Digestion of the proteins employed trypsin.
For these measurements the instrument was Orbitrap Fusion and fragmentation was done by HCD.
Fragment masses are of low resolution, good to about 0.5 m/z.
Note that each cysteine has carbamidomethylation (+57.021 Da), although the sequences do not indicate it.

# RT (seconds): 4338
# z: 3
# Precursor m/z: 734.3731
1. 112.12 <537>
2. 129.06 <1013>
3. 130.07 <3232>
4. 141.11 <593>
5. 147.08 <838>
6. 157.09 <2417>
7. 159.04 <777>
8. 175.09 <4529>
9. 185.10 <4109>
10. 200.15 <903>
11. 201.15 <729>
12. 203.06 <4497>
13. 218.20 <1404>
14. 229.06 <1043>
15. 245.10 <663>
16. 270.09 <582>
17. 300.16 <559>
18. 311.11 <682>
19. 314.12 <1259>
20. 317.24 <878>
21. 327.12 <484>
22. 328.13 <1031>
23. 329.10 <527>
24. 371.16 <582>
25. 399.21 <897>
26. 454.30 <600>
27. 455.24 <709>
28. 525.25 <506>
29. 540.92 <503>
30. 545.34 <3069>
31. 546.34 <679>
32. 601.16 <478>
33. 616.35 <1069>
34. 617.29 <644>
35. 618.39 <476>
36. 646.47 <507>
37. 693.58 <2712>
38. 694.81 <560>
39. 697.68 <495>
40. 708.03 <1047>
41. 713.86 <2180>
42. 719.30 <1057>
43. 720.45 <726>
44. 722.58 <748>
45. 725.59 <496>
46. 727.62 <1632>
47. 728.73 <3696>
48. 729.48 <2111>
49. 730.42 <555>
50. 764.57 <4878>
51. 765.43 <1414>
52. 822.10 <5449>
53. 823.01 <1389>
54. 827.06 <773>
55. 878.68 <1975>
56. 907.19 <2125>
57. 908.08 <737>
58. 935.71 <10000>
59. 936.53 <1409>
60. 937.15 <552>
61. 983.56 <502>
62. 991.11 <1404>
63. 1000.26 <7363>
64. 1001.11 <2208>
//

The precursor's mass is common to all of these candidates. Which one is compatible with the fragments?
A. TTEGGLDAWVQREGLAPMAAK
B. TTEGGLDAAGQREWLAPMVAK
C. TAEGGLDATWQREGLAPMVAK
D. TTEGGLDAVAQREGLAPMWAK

Candidate B. How many b and y ions does each candidate match? 11 for A, 18 for B, 9 for C and 11 for D.

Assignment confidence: 0.99
Marked peaks:
y18²⁺ 935.71
y19²⁺ 1000.26
y15²⁺ 822.10
y14²⁺ 764.57
a2 175.09
b2 203.06
b2-H2O 185.10
y1-NH3 130.07
y5 545.34
y12²⁺ 693.58
y17²⁺ 907.19
y7 729.48
y16²⁺ 878.68
y2 218.20
y19-H2O²⁺ 991.11
b3-H2O 314.12
y6 616.35
y1-H2O 129.06
y2-H2O 200.15
y3 317.24
y1 147.08
y5 13C 546.34
b4-H2O 371.16
y7 13C 730.42